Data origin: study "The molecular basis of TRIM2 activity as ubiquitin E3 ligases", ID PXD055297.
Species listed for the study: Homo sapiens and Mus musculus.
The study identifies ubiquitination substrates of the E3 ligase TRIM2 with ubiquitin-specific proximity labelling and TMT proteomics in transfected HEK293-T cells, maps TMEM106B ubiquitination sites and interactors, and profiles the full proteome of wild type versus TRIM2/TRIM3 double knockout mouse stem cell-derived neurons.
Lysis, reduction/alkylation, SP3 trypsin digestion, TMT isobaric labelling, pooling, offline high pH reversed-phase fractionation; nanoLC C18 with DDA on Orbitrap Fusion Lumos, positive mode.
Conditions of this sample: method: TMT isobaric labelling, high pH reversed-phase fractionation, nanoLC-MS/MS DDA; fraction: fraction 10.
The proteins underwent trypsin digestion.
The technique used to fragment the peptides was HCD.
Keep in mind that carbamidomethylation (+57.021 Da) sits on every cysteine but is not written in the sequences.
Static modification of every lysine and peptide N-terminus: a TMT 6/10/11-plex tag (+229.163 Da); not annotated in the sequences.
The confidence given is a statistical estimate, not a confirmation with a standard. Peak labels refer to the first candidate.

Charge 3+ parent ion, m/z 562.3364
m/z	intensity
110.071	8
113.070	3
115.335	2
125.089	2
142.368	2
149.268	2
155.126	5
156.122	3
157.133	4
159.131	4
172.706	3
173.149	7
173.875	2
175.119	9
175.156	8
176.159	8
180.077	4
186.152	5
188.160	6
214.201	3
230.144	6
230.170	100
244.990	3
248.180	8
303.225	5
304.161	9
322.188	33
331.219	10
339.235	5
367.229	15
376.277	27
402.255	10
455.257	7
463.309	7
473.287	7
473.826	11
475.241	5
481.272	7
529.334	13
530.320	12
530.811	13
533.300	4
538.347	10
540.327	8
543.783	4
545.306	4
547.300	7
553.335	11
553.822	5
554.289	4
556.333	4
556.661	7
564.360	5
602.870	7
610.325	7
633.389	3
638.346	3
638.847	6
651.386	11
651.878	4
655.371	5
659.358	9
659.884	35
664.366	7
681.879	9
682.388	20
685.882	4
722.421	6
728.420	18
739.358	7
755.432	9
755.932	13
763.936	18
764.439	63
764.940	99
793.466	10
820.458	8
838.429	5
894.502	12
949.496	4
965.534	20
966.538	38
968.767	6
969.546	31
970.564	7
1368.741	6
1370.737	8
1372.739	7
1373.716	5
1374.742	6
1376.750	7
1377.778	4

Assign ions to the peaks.
376.277 [y1], 473.826 [y4^2], 538.347 [y5^2], 602.870 [y6^2], 659.884 [y7^2], 367.229 [b1], 481.272 [b2], 739.358 [b4], 838.429 [b5], 655.371 [b7^2], 651.386 [y7-17^2], 339.235 [a1], 556.333 [parent-18^3], 556.661 [parent-17^3], 110.071 [immonium H], 230.170 [cleaved tag]

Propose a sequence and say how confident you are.
HNEEVNKK (prob. 99%)

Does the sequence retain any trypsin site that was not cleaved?
The sequence shows 1: after K7.

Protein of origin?
Chromosome alignment-maintaining phosphoprotein 1 (Champ1, Q8K327, Mus musculus), residues 781 to 788.

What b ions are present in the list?
b1, b2, b4, b5 and b7.

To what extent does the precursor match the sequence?
The calculated m/z is 562.3365, so the error is -0.2 ppm.